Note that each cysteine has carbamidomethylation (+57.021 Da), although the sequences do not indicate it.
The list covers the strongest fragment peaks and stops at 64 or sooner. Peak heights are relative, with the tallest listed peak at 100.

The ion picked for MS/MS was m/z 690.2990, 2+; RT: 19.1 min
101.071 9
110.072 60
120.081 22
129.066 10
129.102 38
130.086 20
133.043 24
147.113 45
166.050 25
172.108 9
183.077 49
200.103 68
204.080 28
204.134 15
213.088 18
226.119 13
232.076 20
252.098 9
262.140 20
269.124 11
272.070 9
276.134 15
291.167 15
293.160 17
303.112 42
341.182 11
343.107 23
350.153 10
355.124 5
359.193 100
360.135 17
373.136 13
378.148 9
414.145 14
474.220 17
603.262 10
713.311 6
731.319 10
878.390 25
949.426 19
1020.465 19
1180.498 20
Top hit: AQCAAFQEDPDK, probability 0.99
Molecular formula: C57H86N16O22S; Bonds covered: 10 of 11; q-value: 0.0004; Observed mass: 1378.583 Da; Cleavage: one end was not made by the enzyme; Order not fixed by the main ion series: A1-Q2
What each peak is: 147.113 y1 | 262.140 y2 | 359.193 y3 | 474.220 y4 | 603.262 y5 | 731.319 y6 | 878.390 y7 | 949.426 y8 | 1020.465 y9 | 1180.498 y10 | 200.103 b2 | 360.135 b3 | 129.102 y1-H2O | 130.086 y1-NH3 | 341.182 y3-H2O | 713.311 y6-H2O | 183.077 b2-NH3 | 343.107 b3-NH3 | 414.145 b4-NH3 | 172.108 a2 | 204.080 internal CA-CO | 213.088 internal DP | 232.076 internal CA | 276.134 internal FQ | 303.112 internal CAA | 355.124 internal QED-H2O | 373.136 internal QED | 101.071 immonium Q | 120.081 immonium F | 133.043 immonium C(cam)

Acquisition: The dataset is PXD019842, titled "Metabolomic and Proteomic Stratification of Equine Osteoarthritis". The sample is from Equus caballus. Conditions of this sample: material: synovial fluid; extract: ProteoMiner depleted. The proteins had been digested by trypsin. Note that the instrument was Q Exactive.